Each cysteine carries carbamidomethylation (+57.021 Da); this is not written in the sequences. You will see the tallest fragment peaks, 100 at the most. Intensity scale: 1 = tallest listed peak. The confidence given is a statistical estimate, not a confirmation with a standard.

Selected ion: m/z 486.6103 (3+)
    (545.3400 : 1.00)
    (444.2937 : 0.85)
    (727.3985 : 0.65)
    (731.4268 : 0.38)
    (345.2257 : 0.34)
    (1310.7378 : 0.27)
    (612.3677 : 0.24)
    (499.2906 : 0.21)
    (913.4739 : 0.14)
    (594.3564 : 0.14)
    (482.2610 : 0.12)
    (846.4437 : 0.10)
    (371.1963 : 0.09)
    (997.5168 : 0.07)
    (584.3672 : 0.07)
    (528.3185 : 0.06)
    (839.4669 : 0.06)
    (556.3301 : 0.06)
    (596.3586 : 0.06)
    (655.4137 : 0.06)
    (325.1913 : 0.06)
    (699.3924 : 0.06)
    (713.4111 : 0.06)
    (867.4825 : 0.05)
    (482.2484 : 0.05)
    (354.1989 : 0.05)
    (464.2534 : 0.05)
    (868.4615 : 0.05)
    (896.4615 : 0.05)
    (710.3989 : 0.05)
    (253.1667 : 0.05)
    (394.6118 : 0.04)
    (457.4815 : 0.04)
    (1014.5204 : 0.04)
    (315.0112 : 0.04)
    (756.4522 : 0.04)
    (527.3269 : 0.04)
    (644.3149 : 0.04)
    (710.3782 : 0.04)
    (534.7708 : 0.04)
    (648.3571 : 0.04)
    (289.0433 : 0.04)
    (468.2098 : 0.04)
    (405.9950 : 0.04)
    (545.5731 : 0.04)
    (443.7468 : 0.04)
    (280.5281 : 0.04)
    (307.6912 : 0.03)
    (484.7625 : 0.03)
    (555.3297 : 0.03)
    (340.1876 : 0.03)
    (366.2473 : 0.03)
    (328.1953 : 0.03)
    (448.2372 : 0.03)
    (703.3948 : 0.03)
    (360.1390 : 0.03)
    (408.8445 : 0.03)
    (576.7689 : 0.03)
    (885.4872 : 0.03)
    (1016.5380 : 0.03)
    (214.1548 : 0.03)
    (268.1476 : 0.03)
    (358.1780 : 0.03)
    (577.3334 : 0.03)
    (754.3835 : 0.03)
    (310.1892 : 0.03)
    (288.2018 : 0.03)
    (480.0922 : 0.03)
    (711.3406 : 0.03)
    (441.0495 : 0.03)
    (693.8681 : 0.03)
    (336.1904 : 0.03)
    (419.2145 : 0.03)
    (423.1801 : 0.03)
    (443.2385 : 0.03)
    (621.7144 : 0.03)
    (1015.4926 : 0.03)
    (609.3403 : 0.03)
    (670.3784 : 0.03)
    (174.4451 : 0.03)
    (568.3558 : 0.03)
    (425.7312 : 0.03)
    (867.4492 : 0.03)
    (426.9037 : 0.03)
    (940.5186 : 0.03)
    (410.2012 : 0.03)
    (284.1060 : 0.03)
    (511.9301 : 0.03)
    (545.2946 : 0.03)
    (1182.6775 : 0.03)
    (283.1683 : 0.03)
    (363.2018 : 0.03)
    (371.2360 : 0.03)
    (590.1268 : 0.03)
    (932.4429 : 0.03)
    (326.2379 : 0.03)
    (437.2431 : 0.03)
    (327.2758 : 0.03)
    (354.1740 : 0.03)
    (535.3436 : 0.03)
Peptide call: KLEQLDWTVGLR [99%]
PTMs: none; Monoisotopic mass: 1456.8038 Da; Mass error: +3.6 ppm; Share of listed intensity explained: 62%; Source protein: Gem-associated protein 4 (GEMIN4, P57678); Residues: 762-773; Species: Homo sapiens; Precursor neutral mass: 1456.809 Da
Peak annotations: 545.3400 [y5], 444.2937 [y4], 727.3985 [b6], 731.4268 [y6], 345.2257 [y3], 612.3677 [b5], 499.2906 [b4], 913.4739 [b7], 594.3564 [b5-H2O], 482.2610 [b4-NH3], 846.4437 [y7], 997.5168 [b8-NH3], 528.3185 [y5-NH3], 713.4111 [y6-H2O], 354.1989 [b3-NH3], 896.4615 [b7-NH3], 1014.5204 [b8], 527.3269 [y5-H2O], 710.3782 [b6-NH3], 328.1953 [y3-NH3], 448.2372 [b7-H2O++], 885.4872 [a7], 288.2018 [y2], 363.2018 [y9+++], 371.2360 [b3]

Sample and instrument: In terms of species, the sample is from Homo sapiens. The sample: strain: FreeStyle 293-F; material: cells; treatment: vehicle (DMSO); time: 10 min. Digestion of the proteins employed trypsin.